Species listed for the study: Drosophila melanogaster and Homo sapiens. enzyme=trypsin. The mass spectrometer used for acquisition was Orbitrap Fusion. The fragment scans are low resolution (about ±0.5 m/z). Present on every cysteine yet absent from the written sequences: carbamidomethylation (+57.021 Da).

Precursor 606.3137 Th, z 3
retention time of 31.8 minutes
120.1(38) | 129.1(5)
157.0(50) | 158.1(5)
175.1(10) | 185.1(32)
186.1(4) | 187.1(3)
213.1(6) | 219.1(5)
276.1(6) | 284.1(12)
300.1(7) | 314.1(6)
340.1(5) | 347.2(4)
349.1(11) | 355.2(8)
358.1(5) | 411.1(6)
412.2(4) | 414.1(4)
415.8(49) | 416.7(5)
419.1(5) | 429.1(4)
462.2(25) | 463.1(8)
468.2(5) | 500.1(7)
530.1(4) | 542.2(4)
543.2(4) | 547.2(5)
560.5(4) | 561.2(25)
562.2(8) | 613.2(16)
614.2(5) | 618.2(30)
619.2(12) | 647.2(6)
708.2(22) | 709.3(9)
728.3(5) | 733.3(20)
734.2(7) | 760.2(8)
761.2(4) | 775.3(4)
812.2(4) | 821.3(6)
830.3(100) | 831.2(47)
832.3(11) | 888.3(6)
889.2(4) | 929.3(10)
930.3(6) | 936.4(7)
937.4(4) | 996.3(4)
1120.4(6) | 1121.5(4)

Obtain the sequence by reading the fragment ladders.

Precursor (3+) at m/z 606.3137: neutral mass 1815.919 Da.

y ions in order from the C-terminus, measured from water plus a proton (19.018):
y1 175.1: +156.1 = R
y3 419.1: +244.0 = tentatively D + E, or F + P, or L/I + M, or M(+15.99) + P, order unknown
y4 547.2: +128.1 = K/Q
y5 618.2: +71.0 = A
y6 733.3: +115.1 = D
y7 830.3: +97.0 = P
y8 929.3: +99.0 = V
From the last y ion to the intact peptide (MH+): 887.6 = residues left unassigned

b fragments, read from the N-terminus, starting with one proton (1.007):
b2 185.1: +184.1 = tentatively A + L/I, or P + S, order unknown
b3 314.1: +129.0 = E
b5 542.2: +228.1 = tentatively D + L/I, or E + V, or M + P, or N + N, order unknown
b6 613.2: +71.0 = A
b7 760.2: +147.0 = F
b8 888.3: +128.1 = K/Q

Reading, N- to C-terminus: (184.1 Da)E(228.1 Da)AF(K/Q)VPDA(K/Q)(244.0 Da)R (unresolved stretches are given as masses).

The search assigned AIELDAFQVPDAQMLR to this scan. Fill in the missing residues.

184.1 = AI (calculated 184.121)
228.1 = LD (calculated 228.111)
244.0 = ML (calculated 244.125)
Whole peptide: calculated 1815.919 Da, measured 1815.919.

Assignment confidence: 0.98
Annotated peaks: {"120.1": "immonium F", "157.0": "a2 or y1-H2O", "175.1": "y1", "185.1": "b2", "314.1": "b3", "415.8": "y7^2", "419.1": "y3", "530.1": "y4-NH3", "542.2": "b5", "547.2": "y4", "613.2": "b6", "614.2": "b6 iso1", "618.2": "y5", "619.2": "y5 iso1", "733.3": "y6", "734.2": "y6 iso1", "760.2": "b7", "761.2": "b7 iso1", "812.2": "y7-H2O", "830.3": "y7", "831.2": "y7 iso1", "888.3": "b8", "889.2": "b8 iso1", "929.3": "y8", "930.3": "y8 iso1"}